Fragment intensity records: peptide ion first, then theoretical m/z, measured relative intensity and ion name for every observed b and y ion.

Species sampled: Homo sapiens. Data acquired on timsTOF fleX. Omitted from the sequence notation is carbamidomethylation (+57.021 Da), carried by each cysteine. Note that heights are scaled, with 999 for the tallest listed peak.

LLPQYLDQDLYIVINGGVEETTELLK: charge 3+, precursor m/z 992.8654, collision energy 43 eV
962.504; 412 y(8) | 971.520; 555 b(8) | 1061.573; 745 y(9) | 1067.568; 365 y(19)^2 | 1086.547; 904 b(9) |
1175.615; 999 y(11) | 1181.623; 793 y(21)^2 | 1199.631; 840 b(10) | 1289.658; 365 y(12)

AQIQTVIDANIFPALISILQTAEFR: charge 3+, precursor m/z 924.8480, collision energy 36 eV
864.457; 872 y(7) | 869.473; 234 b(8) | 940.510; 361 b(9) | 977.541; 978 y(8) | 1010.049; 978 y(18)^2 |
1054.553; 255 b(10) | 1064.573; 872 y(9) | 1066.591; 999 y(19)^2 | 1167.637; 532 b(11) | 1177.658; 532 y(10) |
1230.678; 595 y(22)^2

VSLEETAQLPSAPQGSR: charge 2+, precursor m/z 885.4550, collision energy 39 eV
799.406; 98 y(8) | 858.420; 338 b(8) | 912.490; 188 y(9) | 971.504; 999 b(9) | 1040.548; 526 y(10) |
1068.557; 428 b(10) | 1111.585; 210 y(11) | 1212.633; 158 y(12)

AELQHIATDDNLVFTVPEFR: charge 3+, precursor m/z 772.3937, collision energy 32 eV
710.857; 539 b(13)^2 | 884.449; 131 b(16)^2 | 895.467; 513 y(7) | 937.476; 171 y(16)^2 | 994.536; 145 y(8) |
1208.554; 999 b(11)

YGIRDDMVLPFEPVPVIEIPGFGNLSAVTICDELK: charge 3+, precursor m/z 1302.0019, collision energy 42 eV
971.511; 999 b(17)^2 | 977.497; 999 y(8) | 1036.032; 612 b(18)^2 | 1063.524; 449 b(9) | 1092.574; 958 b(19)^2 |
1477.783; 550 y(27)^2

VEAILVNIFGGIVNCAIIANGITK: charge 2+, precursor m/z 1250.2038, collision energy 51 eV
526.324; 256 b(5) | 829.514; 256 y(8) | 852.519; 897 b(8) | 999.587; 948 b(9) | 1056.609; 999 b(10) |
1060.582; 256 y(10) | 1113.630; 922 b(11) | 1174.625; 743 y(11)

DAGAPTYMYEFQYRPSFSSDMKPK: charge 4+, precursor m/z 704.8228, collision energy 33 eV
792.392; 880 y(7) | 859.422; 552 y(14)^2 | 923.943; 850 y(15)^2 | 939.460; 522 y(8) | 970.398; 403 b(9) |
1005.475; 999 y(16)^2 | 1012.946; 477 b(17)^2 | 1070.995; 671 y(17)^2 | 1099.440; 686 b(10) | 1152.527; 776 y(18)^2 |
1203.051; 895 y(19)^2

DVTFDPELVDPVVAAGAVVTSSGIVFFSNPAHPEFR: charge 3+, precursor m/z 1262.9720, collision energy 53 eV
917.425; 279 b(8) | 1016.494; 999 b(9) | 1131.521; 674 b(10) | 1230.637; 859 y(24)^2

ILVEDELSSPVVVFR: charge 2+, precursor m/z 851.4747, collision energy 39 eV
812.440; 141 b(7) | 890.509; 692 y(8) | 899.472; 999 b(8) | 986.504; 743 b(9) | 1003.594; 717 y(9) |
1132.636; 128 y(10)

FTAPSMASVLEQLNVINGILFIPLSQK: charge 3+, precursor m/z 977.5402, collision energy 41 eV
685.424; 622 y(6) | 832.493; 508 y(7) | 892.423; 737 b(9) | 945.577; 720 y(8) | 1005.507; 720 b(10) |
1020.099; 999 y(18)^2 | 1058.661; 475 y(9) | 1115.682; 442 y(10) | 1134.550; 360 b(11) | 1148.667; 573 y(21)^2 |
1229.725; 540 y(11) | 1306.230; 982 y(24)^2

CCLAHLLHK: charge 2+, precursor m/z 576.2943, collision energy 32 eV
505.190; 592 b(4) | 831.520; 629 y(7) | 868.417; 999 b(7) | 991.551; 389 y(8) | 1005.476; 204 b(8)

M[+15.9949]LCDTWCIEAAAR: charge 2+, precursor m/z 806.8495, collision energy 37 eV
637.232; 246 b(5) | 790.388; 356 y(7) | 976.467; 999 y(8) | 983.342; 235 b(7) | 1077.515; 403 y(9) |
1096.426; 220 b(8) | 1192.542; 324 y(10) | 1225.469; 141 b(9) | 1352.572; 120 y(11)